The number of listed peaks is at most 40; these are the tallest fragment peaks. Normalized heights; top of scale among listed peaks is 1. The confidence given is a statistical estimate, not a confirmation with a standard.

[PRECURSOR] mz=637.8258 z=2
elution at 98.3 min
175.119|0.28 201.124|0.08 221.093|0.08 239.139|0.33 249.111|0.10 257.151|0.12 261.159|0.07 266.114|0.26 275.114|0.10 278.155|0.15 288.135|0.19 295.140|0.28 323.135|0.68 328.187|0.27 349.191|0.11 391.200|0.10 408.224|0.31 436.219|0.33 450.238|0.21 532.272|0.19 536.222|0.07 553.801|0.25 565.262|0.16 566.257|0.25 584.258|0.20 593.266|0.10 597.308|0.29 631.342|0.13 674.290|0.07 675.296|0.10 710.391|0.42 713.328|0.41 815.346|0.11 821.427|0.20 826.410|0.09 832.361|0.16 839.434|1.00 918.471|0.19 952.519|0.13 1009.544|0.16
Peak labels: y2 (278.155), y3 (349.191), y4 (450.238), y5 (597.308), y6 (710.391), y7 (839.434), y8 (952.519), y9 (1009.544), y10(2+) (553.801), b3 (266.114), b4 (323.135), b5 (436.219), b6 (565.262), y7-18 (821.427), a4 (295.140), a5 (408.224), internal LF (261.159)
What it could be:
1) [Gln->pyro-Glu]-QGPGLELFTAMK, confident
Formula: C58H91N13O17S
Monoisotopic mass: 1273.6377 Da
Precursor mass error: -0.5 ppm
Matched intensity: 57%
Bonds covered: 9 of 11

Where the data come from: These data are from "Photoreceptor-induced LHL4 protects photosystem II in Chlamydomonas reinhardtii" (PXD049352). Sample: Chlamydomonas reinhardtii. enzyme=trypsin. The spectra were recorded on Orbitrap Exploris 480.